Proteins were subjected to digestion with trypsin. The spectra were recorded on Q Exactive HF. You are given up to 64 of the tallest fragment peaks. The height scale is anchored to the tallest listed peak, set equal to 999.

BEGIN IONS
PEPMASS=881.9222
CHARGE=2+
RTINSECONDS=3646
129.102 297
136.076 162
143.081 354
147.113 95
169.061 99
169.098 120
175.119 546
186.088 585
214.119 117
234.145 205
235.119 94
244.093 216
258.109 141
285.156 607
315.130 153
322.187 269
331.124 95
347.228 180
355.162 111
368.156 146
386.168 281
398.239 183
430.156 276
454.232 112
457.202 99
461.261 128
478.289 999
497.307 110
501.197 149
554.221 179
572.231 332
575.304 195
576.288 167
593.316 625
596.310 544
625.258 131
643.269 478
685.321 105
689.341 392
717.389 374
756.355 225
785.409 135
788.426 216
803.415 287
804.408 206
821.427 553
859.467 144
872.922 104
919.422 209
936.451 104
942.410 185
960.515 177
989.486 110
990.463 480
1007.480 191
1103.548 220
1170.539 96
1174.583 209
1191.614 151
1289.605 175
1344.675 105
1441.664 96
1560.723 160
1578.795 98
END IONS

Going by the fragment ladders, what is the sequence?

The precursor, m/z 881.9222 with charge state 2+, has neutral mass 1761.830 Da.

In the y series, reading runs from the C-terminus and begins at water plus a proton (19.018):
y1 175.119: +156.101 = R
y2 322.187: +147.068 = F
y3 478.289: +156.102 = R
y4 593.316: +115.027 = D
y6 821.427: +228.111 = a mass that would fit D + L/I, or E + V, or M + P
y7 936.451: +115.024 = D
y? 1191.614: +255.163 = a mass that would fit R + V
Subtract the last y ion from the whole peptide (MH+): 571.22 = a stretch that the mass alone does not identify

With a proton (1.007) as the starting point, the b ladder from the N-terminus reads:
b2 143.081: +142.074 = perhaps A + A
b3 214.119: +71.038 = A
b5 386.168: +172.049 = a mass that would fit D + G
b6 457.202: +71.034 = A
b7 572.231: +115.029 = D
b8 643.269: +71.038 = A
b9 756.355: +113.086 = L/I
b11 942.410: +186.055 = a mass that would fit A + D, or E + G
b13 1170.539: +228.129 = a mass that would fit D + L/I, or E + V
b15 1441.664: +271.125 = a mass that would fit D + R
From: last b ion; to: whole peptide (MH+ - H2O); difference: 303.16 = a mass that would fit F + R

Between the cleavages of b 756.355 and y 936.451, by the precursor mass: 71.04 = A

That gives [gap 142.074]A[gap 172.049]ADALAD[gap 228.129]DRFR; these steps do not settle the rest. Read L as L or I.

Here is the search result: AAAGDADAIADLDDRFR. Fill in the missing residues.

142.074: AA, 142.074 by calculation
172.049: GD, 172.048 by calculation
228.129: LD, 228.111 by calculation
Whole peptide: calculated 1761.828 Da, measured 1761.830.

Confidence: 99%
Labelled peaks: 478.29 y3; 593.32 y4; 821.43 y6; 175.12 y1; 596.31 y10²⁺; 990.46 y8-NH3; 643.27 b8; 689.34 y12²⁺; 143.08 b2; 572.23 b7; 803.42 y6-H2O; 386.17 b5; 322.19 y2; 756.36 b9; 1103.55 y9-NH3; 244.09 internal AGD; 1174.58 y10-NH3; 919.42 y7-NH3; 804.41 y6-NH3; 575.30 y4-H2O; 942.41 b11; 554.22 b7-H2O; 1289.61 y11-NH3; 576.29 y4-NH3; 315.13 internal AAGD; 1191.61 y10; 368.16 b5-H2O; 258.11 internal ADA; 625.26 b8-H2O; 461.26 y3-NH3; 214.12 b3; 989.49 y8-H2O; 936.45 y7; 872.92 precursor-H2O²⁺; 457.20 b6; 1441.66 b15; 1170.54 b13
Apparently also in the isolation window: GQVIVKPGSVTPHTDFEGTAYILSK, charge 3, m/z 882.14; its peaks: 147.11 y1; 186.09 b2; 234.15 y2; 285.16 b3; 347.23 y3; 398.24 b4; 497.31 b5; 1344.68 y12